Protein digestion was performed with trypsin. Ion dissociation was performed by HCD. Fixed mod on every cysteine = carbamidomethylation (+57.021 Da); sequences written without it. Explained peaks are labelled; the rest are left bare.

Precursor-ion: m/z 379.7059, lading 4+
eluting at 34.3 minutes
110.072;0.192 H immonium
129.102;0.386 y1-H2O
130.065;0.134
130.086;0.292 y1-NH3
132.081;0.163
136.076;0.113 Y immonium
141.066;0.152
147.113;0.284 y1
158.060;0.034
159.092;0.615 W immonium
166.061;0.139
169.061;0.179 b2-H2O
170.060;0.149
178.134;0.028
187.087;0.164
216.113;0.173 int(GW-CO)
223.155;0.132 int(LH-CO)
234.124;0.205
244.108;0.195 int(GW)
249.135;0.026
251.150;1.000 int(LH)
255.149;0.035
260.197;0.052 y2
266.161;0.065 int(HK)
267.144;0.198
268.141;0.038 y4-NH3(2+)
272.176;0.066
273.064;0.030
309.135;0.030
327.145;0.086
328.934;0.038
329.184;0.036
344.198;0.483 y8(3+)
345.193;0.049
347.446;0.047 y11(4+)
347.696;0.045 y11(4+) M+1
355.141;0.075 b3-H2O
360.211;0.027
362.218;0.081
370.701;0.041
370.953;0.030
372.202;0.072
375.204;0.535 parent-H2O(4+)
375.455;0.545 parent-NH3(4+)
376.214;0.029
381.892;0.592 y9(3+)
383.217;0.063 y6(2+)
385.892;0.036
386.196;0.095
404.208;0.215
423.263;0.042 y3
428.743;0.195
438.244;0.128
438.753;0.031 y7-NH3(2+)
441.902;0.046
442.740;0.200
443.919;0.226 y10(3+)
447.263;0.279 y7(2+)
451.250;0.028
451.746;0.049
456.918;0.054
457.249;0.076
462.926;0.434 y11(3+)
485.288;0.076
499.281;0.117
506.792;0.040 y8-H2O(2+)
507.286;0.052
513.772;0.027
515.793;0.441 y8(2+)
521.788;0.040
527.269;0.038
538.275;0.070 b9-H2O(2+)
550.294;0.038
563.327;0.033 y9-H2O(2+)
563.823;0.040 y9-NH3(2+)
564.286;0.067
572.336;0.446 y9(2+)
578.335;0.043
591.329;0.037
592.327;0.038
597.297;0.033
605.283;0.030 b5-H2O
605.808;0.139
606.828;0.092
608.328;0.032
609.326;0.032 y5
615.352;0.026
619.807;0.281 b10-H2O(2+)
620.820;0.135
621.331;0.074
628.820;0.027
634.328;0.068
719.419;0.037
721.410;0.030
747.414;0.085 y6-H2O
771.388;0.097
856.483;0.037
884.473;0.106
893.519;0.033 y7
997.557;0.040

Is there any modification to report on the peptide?
No, none.

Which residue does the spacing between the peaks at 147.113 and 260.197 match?
The gap amounts to 113.084; the matching residue is leucine or isoleucine (L/I) at residue mass 113.084.

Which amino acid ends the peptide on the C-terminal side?
Lysine, written K.

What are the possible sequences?
EGWLHKRGEYIK
Estimated confidence: confident
Not ruled out: n/a